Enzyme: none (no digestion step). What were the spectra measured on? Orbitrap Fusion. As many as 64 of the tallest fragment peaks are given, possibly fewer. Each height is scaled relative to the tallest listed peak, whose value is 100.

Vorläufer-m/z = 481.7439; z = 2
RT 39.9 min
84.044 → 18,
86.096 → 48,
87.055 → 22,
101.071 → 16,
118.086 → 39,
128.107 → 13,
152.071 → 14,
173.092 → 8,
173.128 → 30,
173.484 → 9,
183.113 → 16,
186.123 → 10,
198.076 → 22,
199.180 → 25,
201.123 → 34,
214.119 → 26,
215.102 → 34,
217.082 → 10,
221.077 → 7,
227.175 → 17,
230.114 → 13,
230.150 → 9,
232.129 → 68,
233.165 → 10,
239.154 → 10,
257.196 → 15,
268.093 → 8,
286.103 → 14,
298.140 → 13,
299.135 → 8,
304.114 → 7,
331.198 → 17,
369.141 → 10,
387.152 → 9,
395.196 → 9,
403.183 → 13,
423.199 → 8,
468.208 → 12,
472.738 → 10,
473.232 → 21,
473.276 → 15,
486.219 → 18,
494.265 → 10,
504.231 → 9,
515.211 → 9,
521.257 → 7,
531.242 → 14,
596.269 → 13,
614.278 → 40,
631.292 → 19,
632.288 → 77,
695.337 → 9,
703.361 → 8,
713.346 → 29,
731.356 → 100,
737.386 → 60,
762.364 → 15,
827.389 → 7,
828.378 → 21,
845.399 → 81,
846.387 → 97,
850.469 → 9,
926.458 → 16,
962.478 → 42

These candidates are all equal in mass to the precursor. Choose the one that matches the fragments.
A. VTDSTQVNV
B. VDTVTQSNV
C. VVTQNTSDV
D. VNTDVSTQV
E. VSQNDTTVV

Option A. Matched fragment ions of the b and y series: 10 for A, 5 for B, 2 for C, 3 for D and 2 for E.

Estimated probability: 0.99
Assignments: 84.044 -> imm. Q-NH3, 87.055 -> imm. N, 101.071 -> imm. Q, 118.086 -> y1, 173.128 -> a2, 183.113 -> b2-H2O, 201.123 -> b2, 214.119 -> y2-H2O, 215.102 -> y2-NH3, 217.082 -> internal-TD, 230.114 -> internal-TQ, 232.129 -> y2, 286.103 -> internal-TDS-H2O, 298.140 -> b3-H2O, 304.114 -> internal-TDS, 331.198 -> y3, 403.183 -> b4, 472.738 -> precursor-H2O(2+), 473.232 -> precursor-NH3(2+), 486.219 -> b5-H2O, 504.231 -> b5, 614.278 -> b6-H2O, 632.288 -> b6, 703.361 -> a7, 713.346 -> b7-H2O, 731.356 -> b7, 762.364 -> y7, 827.389 -> b8-H2O, 828.378 -> b8-NH3, 845.399 -> b8, 846.387 -> y8-NH3, 962.478 -> precursor
Looks chimeric with: ILSGVVTKM[+15.9949], charge 2, m/z 482.28; its peaks: 227.175 -> b2, 395.196 -> y3, 494.265 -> y4, 737.386 -> y7, 850.469 -> y8